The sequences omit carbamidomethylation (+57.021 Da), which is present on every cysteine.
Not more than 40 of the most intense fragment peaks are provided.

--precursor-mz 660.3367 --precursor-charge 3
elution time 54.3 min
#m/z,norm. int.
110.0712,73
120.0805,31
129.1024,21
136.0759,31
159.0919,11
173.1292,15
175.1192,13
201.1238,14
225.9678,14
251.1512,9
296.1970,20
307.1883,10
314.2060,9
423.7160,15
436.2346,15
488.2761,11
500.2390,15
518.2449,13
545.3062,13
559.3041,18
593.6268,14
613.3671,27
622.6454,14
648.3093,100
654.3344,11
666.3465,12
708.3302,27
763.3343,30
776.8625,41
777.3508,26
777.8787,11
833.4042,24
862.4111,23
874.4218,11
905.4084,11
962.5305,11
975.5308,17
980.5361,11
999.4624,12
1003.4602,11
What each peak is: 648.3093 y5; 110.0712 immonium H; 776.8625 y13++; 120.0805 immonium F; 763.3343 y6; 708.3302 y12++; 833.4042 y14++; 862.4111 y7; 296.1970 b3-H2O; 559.3041 b10++; 173.1292 a2; 436.2346 y3; 500.2390 y8++; 201.1238 b2; 622.6454 y16+++; 175.1192 y1; 666.3465 b12++; 999.4624 y8; 654.3344 precursor-H2O+++; 962.5305 b9-H2O; 980.5361 b9; 314.2060 b3; 251.1512 int. LH
First choice: LSILHSDTLHVDPDNFR 0.99
Modifications: none
Calculated monoisotopic mass: 1977.9908 Da
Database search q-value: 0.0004
Specificity: one end was not made by the enzyme
Residues whose order the peaks leave open: S6-L9, P13-D14, N15-F16

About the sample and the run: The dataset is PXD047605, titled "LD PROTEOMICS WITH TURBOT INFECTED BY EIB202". Sample origin: Scophthalmus maximus. The protein sample was treated with trypsin for digestion. The mass spectrometer used was Q Exactive HF, with HCD as the fragmentation method.